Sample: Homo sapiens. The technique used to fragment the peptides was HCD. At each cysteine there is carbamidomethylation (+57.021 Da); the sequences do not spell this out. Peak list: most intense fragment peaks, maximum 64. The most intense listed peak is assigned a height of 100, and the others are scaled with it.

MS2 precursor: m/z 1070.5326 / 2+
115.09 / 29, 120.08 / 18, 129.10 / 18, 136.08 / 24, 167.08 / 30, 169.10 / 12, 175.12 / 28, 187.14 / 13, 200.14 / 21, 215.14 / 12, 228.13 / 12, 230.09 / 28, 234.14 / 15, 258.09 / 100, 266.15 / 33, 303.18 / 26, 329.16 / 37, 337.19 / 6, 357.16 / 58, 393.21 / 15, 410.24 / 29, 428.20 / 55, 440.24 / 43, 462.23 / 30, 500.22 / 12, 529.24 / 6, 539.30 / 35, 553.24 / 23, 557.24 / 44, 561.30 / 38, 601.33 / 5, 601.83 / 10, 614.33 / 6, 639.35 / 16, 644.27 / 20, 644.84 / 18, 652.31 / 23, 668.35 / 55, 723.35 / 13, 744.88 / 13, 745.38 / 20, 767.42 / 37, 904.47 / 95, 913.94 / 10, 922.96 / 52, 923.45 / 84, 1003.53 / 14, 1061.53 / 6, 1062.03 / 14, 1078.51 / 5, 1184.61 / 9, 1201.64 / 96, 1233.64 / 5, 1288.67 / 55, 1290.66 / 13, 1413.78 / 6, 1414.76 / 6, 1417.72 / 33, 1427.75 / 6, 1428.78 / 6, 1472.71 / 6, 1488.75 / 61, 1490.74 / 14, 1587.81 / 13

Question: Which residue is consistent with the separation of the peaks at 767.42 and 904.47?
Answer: Delta = 137.05; match: histidine (H) (residue mass 137.06).

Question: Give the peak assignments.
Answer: 175.12 y1+, 230.09 int(PC-CO), 258.09 int(PC), 303.18 y2+, 357.16 int(PCV), 393.21 b4+, 428.20 int(PCVA), 440.24 y3+, 539.30 y4+, 553.24 b5+, 557.24 int(PCVAE), 601.33 y10++, 644.27 int(PCVAES), 644.84 y11++, 652.31 b6+, 668.35 y5+, 723.35 b7+, 744.88 y13++, 745.38 y13++ M+1, 767.42 y6+, 904.47 y7+, 913.94 y16-H2O++, 922.96 y16++, 923.45 y16++ M+1, 1003.53 y8+, 1061.53 p-H2O++, 1062.03 p-NH3++, 1184.61 y10-NH3+, 1201.64 y10+, 1288.67 y11+, 1417.72 y12+, 1472.71 b14+, 1488.75 y13+, 1587.81 y14+

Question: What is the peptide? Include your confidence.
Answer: [Gln->pyro-Glu]-QALPCVAESPTVHVEVHQR (secure, 99%)

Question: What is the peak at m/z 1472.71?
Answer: The signal at m/z 1472.71 is annotated b14+: the first 14 residues (QALPCVAESPTVHV), charge 1+.

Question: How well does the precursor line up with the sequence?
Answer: Compared with the calculated m/z (1070.5338), the error amounts to -1.2 ppm.

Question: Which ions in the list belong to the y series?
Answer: y1, y2, y3, y4, y5, y6, y7, y8, y10, y11, y12, y13, y14 and y16.

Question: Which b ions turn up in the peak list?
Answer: b4, b5, b6, b7 and b14.